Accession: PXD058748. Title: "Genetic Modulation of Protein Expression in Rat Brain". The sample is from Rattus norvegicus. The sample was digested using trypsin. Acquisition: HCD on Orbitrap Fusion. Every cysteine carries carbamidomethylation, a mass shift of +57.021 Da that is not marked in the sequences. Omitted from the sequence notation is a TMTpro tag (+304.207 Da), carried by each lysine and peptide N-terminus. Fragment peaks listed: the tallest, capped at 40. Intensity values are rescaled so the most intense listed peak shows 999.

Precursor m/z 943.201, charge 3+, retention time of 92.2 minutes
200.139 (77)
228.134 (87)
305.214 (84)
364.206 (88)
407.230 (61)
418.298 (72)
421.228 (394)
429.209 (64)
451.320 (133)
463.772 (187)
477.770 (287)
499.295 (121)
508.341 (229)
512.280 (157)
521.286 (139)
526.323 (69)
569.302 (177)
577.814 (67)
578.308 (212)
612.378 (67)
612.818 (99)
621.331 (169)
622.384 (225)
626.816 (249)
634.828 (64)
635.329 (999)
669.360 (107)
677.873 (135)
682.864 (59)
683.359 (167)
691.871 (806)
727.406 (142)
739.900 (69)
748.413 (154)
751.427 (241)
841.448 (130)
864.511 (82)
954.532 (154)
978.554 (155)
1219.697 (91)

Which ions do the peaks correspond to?
internal NI-CO (200.139), internal NI (228.134), cleaved tag (305.214), b4 2+ (364.206), b5 2+ (421.228), internal NISN (429.209), y1 (451.320), b6 2+ (477.770), b2 (499.295), y2 (508.341), b7-H2O 2+ (512.280), b7 2+ (521.286), b8-H2O 2+ (569.302), b8 2+ (578.308), b3 (612.378), y3 (622.384), b9-NH3 2+ (626.816), b9 2+ (635.329), b10-H2O 2+ (682.864), b10-NH3 2+ (683.359), b10 2+ (691.871), b4 (727.406), b11-NH3 2+ (739.900), b11 2+ (748.413), y4 (751.427), b5 (841.448), y5 (864.511), b6 (954.532), y6 (978.554), y9 (1219.697)

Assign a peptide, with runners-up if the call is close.
GHLDNISNNLLIGAINIENGK
Confidence: 0.99
Runners-up: -

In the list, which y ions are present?
y1, y2, y3, y4, y5, y6 and y9.

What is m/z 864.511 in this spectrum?
m/z 864.511 is y5: the last 5 residues (IENGK), charge 1+.